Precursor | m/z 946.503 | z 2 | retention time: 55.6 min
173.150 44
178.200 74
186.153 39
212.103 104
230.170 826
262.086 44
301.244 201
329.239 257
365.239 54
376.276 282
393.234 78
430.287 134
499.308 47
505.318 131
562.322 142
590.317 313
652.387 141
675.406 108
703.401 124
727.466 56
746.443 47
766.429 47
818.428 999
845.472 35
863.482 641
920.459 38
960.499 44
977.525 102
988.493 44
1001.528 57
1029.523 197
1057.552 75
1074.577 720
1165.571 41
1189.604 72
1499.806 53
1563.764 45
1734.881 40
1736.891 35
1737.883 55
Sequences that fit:
* (+229.16)-VTC(+57.02)IDPNPNFEK(+229.16): confident, 99%
Modifications: a TMT 6/10/11-plex tag on the N-terminus, carbamidomethylation on C3 and a TMT 6/10/11-plex tag on K12
Chemical formula: C78[13C]8H136N18[15N]2O25S
Share of listed intensity explained: 89%
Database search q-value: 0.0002
Neutral mass: 1890.991 Da
Order not shown by the fragments: none
Peak labels: y1 376.276 | y2 505.318 | y3 652.387 | y4 766.429 | y5 863.482 | y6 977.525 | y7 1074.577 | y8 1189.604 | y11 1563.764 | b1 329.239 | b2 430.287 | b3 590.317 | b4 703.401 | b5 818.428 | b7 1029.523 | y5-H2O 845.472 | y6-NH3 960.499 | y7-NH3 1057.552 | a1 301.244 | a3 562.322 | a4 675.406 | a7 1001.528 | int(PN) 212.103 | int(TC(+57.02)) 262.086 | whole tag 230.170

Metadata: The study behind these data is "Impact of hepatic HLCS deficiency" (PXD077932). This sample is of Mus musculus origin. Sample conditions: run type: fraction series; material: liver; genotype: Hlcs floxed; time: 24 h fasted; tmt mix: eGFP-injected control and iCre-injected Hlcs liver knockout; fraction: 4. Peptides were generated by digestion with trypsin. Precursors were fragmented using HCD; instrument: Orbitrap Fusion Lumos.